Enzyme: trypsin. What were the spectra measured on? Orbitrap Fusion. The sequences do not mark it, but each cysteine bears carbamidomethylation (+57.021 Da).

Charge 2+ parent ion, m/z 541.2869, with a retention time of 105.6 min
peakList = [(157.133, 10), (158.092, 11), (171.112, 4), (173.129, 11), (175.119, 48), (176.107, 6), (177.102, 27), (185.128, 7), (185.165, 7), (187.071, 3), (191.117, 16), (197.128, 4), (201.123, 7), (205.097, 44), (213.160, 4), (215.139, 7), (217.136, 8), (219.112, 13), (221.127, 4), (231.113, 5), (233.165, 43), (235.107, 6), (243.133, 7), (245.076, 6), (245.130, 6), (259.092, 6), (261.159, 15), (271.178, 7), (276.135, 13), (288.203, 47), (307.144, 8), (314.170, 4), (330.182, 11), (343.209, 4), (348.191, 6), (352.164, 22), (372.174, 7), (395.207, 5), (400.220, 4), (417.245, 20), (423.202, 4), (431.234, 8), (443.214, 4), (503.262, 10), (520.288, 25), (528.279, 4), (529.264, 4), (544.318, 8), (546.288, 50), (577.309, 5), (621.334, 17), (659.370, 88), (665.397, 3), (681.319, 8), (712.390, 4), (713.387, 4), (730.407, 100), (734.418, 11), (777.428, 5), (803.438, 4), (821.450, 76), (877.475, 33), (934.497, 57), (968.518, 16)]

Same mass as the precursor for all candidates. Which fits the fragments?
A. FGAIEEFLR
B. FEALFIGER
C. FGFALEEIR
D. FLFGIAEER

C, i.e. FGFALEEIR. b and y ions matched: 6 for A, 4 for B, 11 for C and 3 for D.

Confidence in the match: secure
Annotation: 175.119 y1, 288.203 y2, 417.245 y3, 546.288 y4, 659.370 y5, 730.407 y6, 877.475 y7, 934.497 y8, 205.097 b2, 352.164 b3, 423.202 b4, 158.092 y1-NH3, 271.178 y2-NH3, 400.220 y3-NH3, 528.279 y4-H2O, 529.264 y4-NH3, 712.390 y6-H2O, 713.387 y6-NH3, 177.102 a2, 395.207 a4, 157.133 int AL-CO, 185.128 int AL, 191.117 int FA-CO, 215.139 int LE-CO, 219.112 int FA, 243.133 int LE, 259.092 int EE, 276.135 int GFA, 314.170 int ALE, 372.174 int LEE, 443.214 int ALEE
Probable second peptide in the scan: IFSLTPFTR (2+), giving 261.159 b2, 348.191 b3, 520.288 y4, 621.334 y5, 734.418 y6, 821.450 y7, 968.518 y8